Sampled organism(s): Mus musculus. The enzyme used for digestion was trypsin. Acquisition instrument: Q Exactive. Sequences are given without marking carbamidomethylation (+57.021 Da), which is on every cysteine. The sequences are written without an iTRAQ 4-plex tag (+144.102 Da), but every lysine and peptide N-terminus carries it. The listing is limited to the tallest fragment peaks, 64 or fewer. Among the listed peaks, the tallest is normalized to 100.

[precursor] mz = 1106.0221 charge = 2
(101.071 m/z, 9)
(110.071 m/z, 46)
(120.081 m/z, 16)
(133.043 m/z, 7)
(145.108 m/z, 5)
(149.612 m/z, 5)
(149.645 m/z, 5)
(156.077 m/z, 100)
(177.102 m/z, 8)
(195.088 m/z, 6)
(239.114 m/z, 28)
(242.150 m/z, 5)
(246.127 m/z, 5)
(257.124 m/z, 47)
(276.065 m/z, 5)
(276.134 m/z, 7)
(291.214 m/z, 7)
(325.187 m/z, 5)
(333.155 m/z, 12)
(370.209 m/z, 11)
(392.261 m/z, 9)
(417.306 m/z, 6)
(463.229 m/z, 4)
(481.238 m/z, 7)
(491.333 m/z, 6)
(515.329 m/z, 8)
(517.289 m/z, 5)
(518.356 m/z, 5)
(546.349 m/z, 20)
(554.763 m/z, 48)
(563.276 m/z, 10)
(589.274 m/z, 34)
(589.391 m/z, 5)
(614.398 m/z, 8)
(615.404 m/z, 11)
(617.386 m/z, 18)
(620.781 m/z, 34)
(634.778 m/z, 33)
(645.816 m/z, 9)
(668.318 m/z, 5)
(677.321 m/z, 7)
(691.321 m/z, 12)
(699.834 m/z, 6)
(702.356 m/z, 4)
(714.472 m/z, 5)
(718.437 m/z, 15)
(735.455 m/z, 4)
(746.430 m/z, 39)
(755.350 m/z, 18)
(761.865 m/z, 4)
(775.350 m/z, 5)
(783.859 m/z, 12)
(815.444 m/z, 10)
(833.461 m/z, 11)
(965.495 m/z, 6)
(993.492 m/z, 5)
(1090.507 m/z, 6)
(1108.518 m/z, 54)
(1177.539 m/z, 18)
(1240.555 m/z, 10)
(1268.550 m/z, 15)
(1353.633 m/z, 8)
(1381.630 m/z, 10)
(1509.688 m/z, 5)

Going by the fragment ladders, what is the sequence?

The 2+ precursor ion, m/z 1106.0221, has neutral mass 2210.030 Da.

y fragments, read from the C-terminus, starting with one water and one proton (19.018):
y1 156.077: +137.059 = H
y2 257.124: +101.047 = T
y3 370.209: +113.085 = L/I
y? 702.356: +332.147 = a gap, left open
How far from the last y ion to MH+? 1508.68 = a gap, left open

Starting from a proton (1.007), the b series reads from the N-terminus:
b1 417.306: +416.299 = K(+144.10) with the terminal +144.10
b2 546.349: +129.043 = E
b3 617.386: +71.037 = A
b4 746.430: +129.044 = E
b5 833.461: +87.031 = S
b6 993.492: +160.031 = C(+57.02)
b7 1108.518: +115.026 = D
b8 1268.550: +160.032 = C(+57.02)
b9 1381.630: +113.080 = L/I
b10 1509.688: +128.058 = Q

What the steps support is KEAESCDCLQ<332.147>LTH; they leave the rest open. I and L are not distinguished.

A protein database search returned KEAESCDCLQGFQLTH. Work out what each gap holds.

GFQ weighs 332.148, for the gap of 332.147.
Its calculated mass is 2210.034 Da, and the precursor gives 2210.030.

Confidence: very strong
Assignments: 101.071 imm Q, 110.071 imm H, 120.081 imm F, 133.043 imm C(cam), 145.108 intact tag, 156.077 y(1), 239.114 y(2)-H2O, 242.150 int(LQ), 257.124 y(2), 276.065 int(CD), 276.134 int(FQ), 333.155 int(QGF), 370.209 y(3), 417.306 b(1), 481.238 y(4)-NH3, 518.356 a(2), 546.349 b(2), 589.391 a(3), 617.386 b(3), 634.778 b(8)++, 691.321 b(9)++, 702.356 y(6), 718.437 a(4), 746.430 b(4), 755.350 b(10)++, 775.350 b(11)-NH3++, 783.859 b(11)++, 815.444 b(5)-H2O, 833.461 b(5), 965.495 a(6), 993.492 b(6), 1090.507 b(7)-H2O, 1108.518 b(7), 1240.555 a(8), 1268.550 b(8), 1353.633 a(9), 1381.630 b(9), 1509.688 b(10)